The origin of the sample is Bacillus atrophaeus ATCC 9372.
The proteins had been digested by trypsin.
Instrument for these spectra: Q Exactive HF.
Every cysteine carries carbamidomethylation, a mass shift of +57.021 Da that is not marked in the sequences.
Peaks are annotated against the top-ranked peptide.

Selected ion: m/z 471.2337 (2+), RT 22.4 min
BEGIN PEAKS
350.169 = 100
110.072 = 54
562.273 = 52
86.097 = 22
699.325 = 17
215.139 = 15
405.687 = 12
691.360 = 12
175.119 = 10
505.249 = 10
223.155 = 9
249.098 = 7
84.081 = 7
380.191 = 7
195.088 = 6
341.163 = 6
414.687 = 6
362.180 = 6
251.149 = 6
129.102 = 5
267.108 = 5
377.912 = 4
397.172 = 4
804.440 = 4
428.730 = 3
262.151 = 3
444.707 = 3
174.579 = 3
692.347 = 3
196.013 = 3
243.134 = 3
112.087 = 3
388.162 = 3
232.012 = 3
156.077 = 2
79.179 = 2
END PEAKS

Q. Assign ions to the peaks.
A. 175.119 [y1 +R], 262.151 [y2 +S], 505.249 [y4 +GW], 562.273 [y5 +G], 699.325 [y6 +H], 350.169 [y6^2+], 414.687 [y7^2+ +E], 243.134 [b2 +LE], 380.191 [b3 +H], 341.163 [y6-H2O^2+], 405.687 [y7-H2O^2+], 362.180 [b3-H2O], 215.139 [a2], 195.088 [internal HG], 249.098 [internal EH-H2O], 267.108 [internal EH], 388.162 [internal GGWS], 86.097 [imm(L/I)], 110.072 [imm(H)], 112.087 [imm(R-NH3)]

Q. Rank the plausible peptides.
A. LEHGGWSR
How sure: 99%
Other possibilities: -

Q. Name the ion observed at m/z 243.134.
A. You are looking at b2 at m/z 243.134, which corresponds to the first 2 residues (LE), charge 1+.